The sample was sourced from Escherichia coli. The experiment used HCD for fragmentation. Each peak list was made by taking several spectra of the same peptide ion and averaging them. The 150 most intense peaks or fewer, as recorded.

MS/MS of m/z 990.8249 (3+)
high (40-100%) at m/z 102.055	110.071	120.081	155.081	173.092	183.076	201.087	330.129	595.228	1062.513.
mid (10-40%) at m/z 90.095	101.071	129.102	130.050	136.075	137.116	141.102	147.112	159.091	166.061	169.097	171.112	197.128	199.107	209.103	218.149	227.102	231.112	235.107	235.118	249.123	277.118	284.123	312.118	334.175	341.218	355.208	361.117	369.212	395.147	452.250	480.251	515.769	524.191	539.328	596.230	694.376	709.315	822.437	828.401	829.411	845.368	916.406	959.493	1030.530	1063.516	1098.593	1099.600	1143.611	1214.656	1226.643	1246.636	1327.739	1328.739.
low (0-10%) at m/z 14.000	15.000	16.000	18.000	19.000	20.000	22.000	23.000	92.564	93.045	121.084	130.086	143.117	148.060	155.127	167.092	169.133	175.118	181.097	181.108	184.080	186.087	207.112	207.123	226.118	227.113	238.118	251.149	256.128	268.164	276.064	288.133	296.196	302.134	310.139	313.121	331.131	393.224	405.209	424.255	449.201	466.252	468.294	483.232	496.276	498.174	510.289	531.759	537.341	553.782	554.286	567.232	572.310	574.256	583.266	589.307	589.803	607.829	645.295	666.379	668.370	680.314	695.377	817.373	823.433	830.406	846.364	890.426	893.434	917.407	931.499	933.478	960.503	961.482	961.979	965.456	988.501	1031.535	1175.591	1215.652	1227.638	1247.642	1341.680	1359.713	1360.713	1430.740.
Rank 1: EAEFPTGIM(ox)LQQH(ac)AIAIPHC(cam)EAIHAK
Match probability: 99%
Modifications: oxidation on M9, acetylation on H13 and carbamidomethylation on C20
Monoisotopic mass: 2969.4528 Da
Explained intensity: 58%
Residues whose order the peaks leave open: E1-A2, F4-L10, Q11-H13
Ion assignments:
ion	m/z
Q immonium	101.07
a1	102.06
H immonium	110.07
F immonium	120.08
F immonium M+1	121.08
y1-H2O	129.10
y1-NH3	130.09
int GI-CO	143.12
y1	147.11
int GI	171.11
a2	173.09
int PT-H2O	181.10
int HA-CO	181.11
b2-H2O	183.08
b2-H2O M+1	184.08
int PT	199.11
b2	201.09
int PH-CO	207.12
int HA	209.10
y2	218.15
int PH	235.12
int PTG-H2O	238.12
int EF-CO	249.12
int IH	251.15
int PTG	256.13
int EF	277.12
a3	302.13
b3-H2O	312.12
b3-H2O M+1	313.12
b3	330.13
b3 M+1	331.13
y3	355.21
int C(cam)EA	361.12
int PTGI	369.21
int AIHA	393.22
int PHC(cam)	395.15
y4	468.29
y8(2+)	483.23
int HC(cam)EA	498.17
int PHC(cam)E	524.19
y9(2+)	531.76
y5	539.33
int PHC(cam)EA	595.23
int PHC(cam)EA M+1	596.23
y6	668.37
y7	828.40
y7 M+1	829.41
y7 M+2	830.41
y16(2+)	933.48
y8	965.46
y9	1062.51
y9 M+1	1063.52
y10	1175.59
y11	1246.64
y11 M+1	1247.64
y12	1359.71
y12 M+1	1360.71
y13	1430.74